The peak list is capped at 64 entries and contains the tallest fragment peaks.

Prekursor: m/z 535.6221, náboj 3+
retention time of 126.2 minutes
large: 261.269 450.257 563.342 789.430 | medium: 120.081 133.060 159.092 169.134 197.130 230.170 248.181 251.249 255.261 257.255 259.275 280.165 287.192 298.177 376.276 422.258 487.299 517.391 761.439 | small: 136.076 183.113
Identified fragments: {"y1 +N": 133.060, "b1 +(tmt)-G": 287.192, "b2 +Y": 450.257, "b3 +L": 563.342, "b5 +PE": 789.430, "a2": 422.258, "a5": 761.439, "int PV-CO": 169.134, "int PV": 197.130, "int PVT-H2O": 280.165, "int PVT": 298.177, "immonium Y": 136.076, "immonium W": 159.092, "whole tag": 230.170}
Potential peptides:
- (tmt)-GYLPEPVTVTWN 80%
- none of these 20%

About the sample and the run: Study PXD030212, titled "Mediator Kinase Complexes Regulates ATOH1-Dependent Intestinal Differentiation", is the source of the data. organism=Mus musculus. Peptides were produced with trypsin as the protease. The spectra were recorded on Orbitrap Exploris 480.